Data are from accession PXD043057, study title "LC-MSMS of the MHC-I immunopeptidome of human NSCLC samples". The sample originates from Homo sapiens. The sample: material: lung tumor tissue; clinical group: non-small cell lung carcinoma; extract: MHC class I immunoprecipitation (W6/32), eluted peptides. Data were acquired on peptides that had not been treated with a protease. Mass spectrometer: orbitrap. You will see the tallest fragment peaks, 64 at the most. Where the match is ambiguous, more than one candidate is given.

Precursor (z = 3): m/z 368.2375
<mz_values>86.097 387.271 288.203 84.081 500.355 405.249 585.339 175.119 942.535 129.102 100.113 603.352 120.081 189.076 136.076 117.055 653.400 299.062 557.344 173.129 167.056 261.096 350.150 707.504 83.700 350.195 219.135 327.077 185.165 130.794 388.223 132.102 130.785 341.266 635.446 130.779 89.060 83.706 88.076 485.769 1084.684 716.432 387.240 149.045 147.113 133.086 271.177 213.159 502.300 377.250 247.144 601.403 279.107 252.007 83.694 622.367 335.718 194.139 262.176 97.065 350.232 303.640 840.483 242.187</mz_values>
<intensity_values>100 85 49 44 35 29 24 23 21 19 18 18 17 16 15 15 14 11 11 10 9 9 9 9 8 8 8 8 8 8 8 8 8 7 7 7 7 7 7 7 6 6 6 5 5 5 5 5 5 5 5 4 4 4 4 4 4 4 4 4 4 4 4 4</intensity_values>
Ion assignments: 84.081 [imm(K-NH3)], 86.097 [imm(L/I)], 136.076 [imm(Y)], 175.119 [y_1+], 185.165 [LV-CO internal], 194.139 [y_3++], 213.159 [LV internal], 242.187 [b_2+], 271.177 [y_2-NH3+], 288.203 [y_2+], 377.250 [a_3+], 387.240 [b_3-H2O+], 387.271 [y_3+], 388.223 [b_3-NH3+], 405.249 [b_3+], 500.355 [y_4+], 502.300 [b_4+], 585.339 [b_5-H2O+], 601.403 [y_5+], 603.352 [b_5+], 716.432 [b_6+]
Leading candidate: KLYPTLVIR [near certain, 99%]
PTMs: none | Chemical formula: C53H91N13O12 | Theoretical neutral mass: 1101.6910 Da | Bond coverage: 7 of 8 | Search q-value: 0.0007 | Protein: Elongator complex protein 3 (ELP3, Q9H9T3) | Protein's organism: Homo sapiens | Order taken from the database: K1-L2